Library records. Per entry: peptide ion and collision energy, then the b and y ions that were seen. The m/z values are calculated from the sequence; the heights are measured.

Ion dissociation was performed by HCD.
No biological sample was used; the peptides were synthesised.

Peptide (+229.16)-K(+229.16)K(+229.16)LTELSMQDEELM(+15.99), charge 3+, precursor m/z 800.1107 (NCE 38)
166.053 / 10000 "y1"
279.137 / 3899 "y2"
294.218 / 100 "b1 2+"
472.847 / 500 "b2 2+"
529.389 / 800 "b3 2+"
579.913 / 900 "b4 2+"
587.428 / 800 "b1"
644.434 / 5000 "b5 2+"
700.976 / 3401 "b6 2+"
744.492 / 5400 "b7 2+"
810.012 / 1899 "b8 2+"
874.041 / 1600 "b9 2+"
931.555 / 6499 "b10 2+"
944.686 / 200 "b2"
996.076 / 2400 "b11 2+"
1057.770 / 200 "b3"
1060.597 / 1100 "b12 2+"
1158.818 / 200 "b4"
1287.860 / 200 "b5"

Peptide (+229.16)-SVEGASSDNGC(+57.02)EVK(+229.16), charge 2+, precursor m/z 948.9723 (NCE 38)
317.202 / 7002 "b1"
376.276 / 10000 "y1"
416.271 / 5000 "b2"
475.344 / 4800 "y2"
545.313 / 6099 "b3"
602.335 / 3701 "b4"
604.387 / 1700 "y3"
673.372 / 4500 "b5"
760.404 / 2300 "b6"
764.417 / 1100 "y4"
821.439 / 2900 "y5"
847.436 / 1400 "b7"
935.482 / 6699 "y6"
962.463 / 5000 "b8"
1050.509 / 1200 "y7"
1076.506 / 1600 "b9"
1137.541 / 1200 "y8"
1224.573 / 1700 "y9"
1293.558 / 700 "b11"
1352.631 / 1600 "y11"
1422.600 / 1500 "b12"
1521.669 / 800 "b13"
1580.742 / 600 "y13"

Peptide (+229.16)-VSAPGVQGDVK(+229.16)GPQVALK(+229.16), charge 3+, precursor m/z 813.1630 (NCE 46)
329.239 / 6499 "b1"
330.236 / 400 "y4 2+"
376.276 / 5400 "y1"
416.271 / 10000 "b2"
487.308 / 4600 "b3"
489.360 / 2400 "y2"
560.397 / 2500 "y3"
584.361 / 500 "b4"
641.382 / 2500 "b5"
649.932 / 300 "y8 2+"
659.465 / 900 "y4"
699.466 / 500 "y9 2+"
740.450 / 1200 "b6"
748.945 / 300 "b11 2+"
868.509 / 500 "b7"
884.577 / 900 "y6"
925.530 / 300 "b8"
941.598 / 1300 "y7"
1040.557 / 900 "b9"

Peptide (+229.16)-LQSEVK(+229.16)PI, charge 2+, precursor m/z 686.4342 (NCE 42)
132.102 / 100 "y1"
229.155 / 2100 "y2"
343.254 / 7598 "b1"
471.313 / 4900 "b2"
572.361 / 4600 "b6 2+"
586.413 / 3401 "y3"
620.887 / 300 "b7 2+"
685.481 / 1300 "y4"
687.387 / 10000 "b4"
786.456 / 5200 "b5"
814.524 / 500 "y5"
901.556 / 1100 "y6"
1029.614 / 800 "y7"
1143.714 / 400 "b6"

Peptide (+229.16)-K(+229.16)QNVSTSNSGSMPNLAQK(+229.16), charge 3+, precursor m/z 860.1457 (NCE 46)
294.218 / 1200 "b1 2+"
358.247 / 1801 "b2 2+"
376.276 / 10000 "y1"
415.268 / 8901 "b3 2+"
464.803 / 3101 "b4 2+"
504.334 / 6401 "y2"
508.319 / 4700 "b5 2+"
558.843 / 2100 "b6 2+"
575.371 / 6899 "y3"
587.428 / 4299 "b1"
602.359 / 1500 "b7 2+"
659.380 / 2600 "b8 2+"
688.456 / 2400 "y4"
702.896 / 900 "b9 2+"
715.487 / 1801 "b2"
731.407 / 900 "b10 2+"
774.923 / 400 "b11 2+"
802.498 / 1600 "y5"
829.530 / 4600 "b3"
899.551 / 2400 "y6"
928.598 / 1700 "b4"
1015.630 / 700 "b5"
1203.710 / 200 "b7"

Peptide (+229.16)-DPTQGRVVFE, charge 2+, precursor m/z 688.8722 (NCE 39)
148.060 / 300 "y1"
295.129 / 1300 "y2"
345.197 / 8501 "b1"
442.250 / 300 "b2"
442.743 / 2500 "b6 2+"
492.277 / 300 "b7 2+"
541.811 / 600 "b8 2+"
543.298 / 1200 "b3"
615.346 / 600 "b9 2+"
671.356 / 1100 "b4"
706.388 / 400 "y6"
728.378 / 300 "b5"
834.447 / 300 "y7"
935.495 / 200 "y8"
1032.547 / 10000 "y9"

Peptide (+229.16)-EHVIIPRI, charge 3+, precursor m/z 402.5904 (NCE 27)
248.639 / 3000 "b2 2+"
298.174 / 2100 "b3 2+"
354.716 / 700 "b4 2+"
359.213 / 1801 "b1"
385.256 / 4800 "y3"
496.272 / 10000 "b2"
498.340 / 4800 "y4"
595.340 / 2200 "b3"
611.424 / 5098 "y5"
708.424 / 400 "b4"
710.492 / 400 "y6"

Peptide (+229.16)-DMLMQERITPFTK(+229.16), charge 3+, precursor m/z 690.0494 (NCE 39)
345.197 / 7798 "b1"
361.226 / 1500 "y4 2+"
376.276 / 7002 "y1"
411.750 / 500 "y5 2+"
476.238 / 4800 "b2"
477.323 / 5098 "y2"
546.342 / 2900 "y7 2+"
567.286 / 4399 "b7 2+"
589.322 / 7598 "b3"
623.828 / 500 "b8 2+"
624.392 / 2700 "y3"
674.352 / 900 "b9 2+"
720.362 / 4900 "b4"
721.445 / 10000 "y4"
740.413 / 1100 "y10 2+"
796.412 / 500 "b11 2+"
796.955 / 900 "y11 2+"
822.492 / 2700 "y5"
846.936 / 300 "b12 2+"
848.421 / 3000 "b5"
862.475 / 3201 "y12 2+"
977.463 / 1700 "b6"

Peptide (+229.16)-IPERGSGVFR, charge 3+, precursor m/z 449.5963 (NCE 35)
175.119 / 7100 "y1"
283.158 / 300 "y5 2+"
322.187 / 1400 "y2"
343.254 / 10000 "b1"
363.229 / 2700 "b4 2+"
389.720 / 5098 "y7 2+"
391.740 / 500 "b5 2+"
421.256 / 1200 "y3"
435.256 / 800 "b6 2+"
440.307 / 200 "b2"
454.241 / 100 "y8 2+"
463.766 / 3101 "b7 2+"
478.277 / 2800 "y4"
502.767 / 8101 "y9 2+"
513.301 / 6499 "b8 2+"
565.309 / 1899 "y5"
569.350 / 3101 "b3"
586.835 / 3701 "b9 2+"
622.331 / 5601 "y6"
926.526 / 100 "b7"
1025.594 / 300 "b8"

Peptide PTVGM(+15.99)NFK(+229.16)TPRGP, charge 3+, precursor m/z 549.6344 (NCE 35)
116.071 / 1147 "y1"
199.108 / 5903 "b2"
426.246 / 2458 "y4"
442.779 / 1476 "y6 2+"
516.314 / 1476 "y7 2+"
527.294 / 984 "y5"
573.335 / 3115 "y8 2+"
646.853 / 1311 "y9 2+"
675.364 / 10000 "y10 2+"
724.898 / 9507 "y11 2+"
766.416 / 1639 "b12 2+"
775.422 / 8525 "y12 2+"

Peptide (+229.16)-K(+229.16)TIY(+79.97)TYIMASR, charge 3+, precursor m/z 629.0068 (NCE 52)
175.119 / 10000 "y1"
262.151 / 2200 "y2"
294.218 / 3201 "b1 2+"
333.188 / 2700 "y3"
344.742 / 4399 "b2 2+"
401.284 / 5098 "b3 2+"
464.229 / 3000 "y4"
522.798 / 3000 "b4 2+"
573.322 / 1300 "b5 2+"
577.313 / 1400 "y5"
587.428 / 1400 "b1"
688.476 / 600 "b2"
740.376 / 1000 "y6"
801.560 / 300 "b3"
841.424 / 800 "y7"